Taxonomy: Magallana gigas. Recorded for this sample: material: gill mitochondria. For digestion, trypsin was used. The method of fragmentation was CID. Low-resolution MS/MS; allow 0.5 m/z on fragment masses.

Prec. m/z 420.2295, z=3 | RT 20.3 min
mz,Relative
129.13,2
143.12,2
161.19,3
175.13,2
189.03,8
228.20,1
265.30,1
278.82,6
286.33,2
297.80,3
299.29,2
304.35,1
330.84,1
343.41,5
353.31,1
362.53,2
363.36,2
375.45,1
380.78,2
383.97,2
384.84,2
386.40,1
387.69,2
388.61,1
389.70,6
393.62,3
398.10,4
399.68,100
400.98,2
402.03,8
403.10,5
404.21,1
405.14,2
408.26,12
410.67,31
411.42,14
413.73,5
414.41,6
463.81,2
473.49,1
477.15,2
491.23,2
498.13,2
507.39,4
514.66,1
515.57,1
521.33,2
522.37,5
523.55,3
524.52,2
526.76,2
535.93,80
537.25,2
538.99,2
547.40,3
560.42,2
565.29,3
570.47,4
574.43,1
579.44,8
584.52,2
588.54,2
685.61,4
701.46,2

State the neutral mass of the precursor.
The value is 1257.667 Da, the product of (m/z − 1.00728) and 3.

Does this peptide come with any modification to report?
No, none to report.

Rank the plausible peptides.
1. TSGSKIPDNAIR: 99%

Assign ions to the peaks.
| m/z | ion |
|---|---|
| 399.68 | y7^2 |
| 535.93 | y10^2 |
| 189.03 | b2 |
| 579.44 | y11^2 |
| 343.41 | y6^2 |
| 507.39 | y9^2 |
| 175.13 | y1 |
| 463.81 | y8^2 |

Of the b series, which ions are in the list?
b2.

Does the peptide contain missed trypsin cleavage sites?
Missed after K5; count 1.

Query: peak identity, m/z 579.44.
Identity of m/z 579.44: y11^2 - the last 11 residues (SGSKIPDNAIR), charge 2+.

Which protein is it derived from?
DM9 domain-containing protein (A0A8W8MSK7), residues 17 to 28; number of other genes with the same peptide: 4.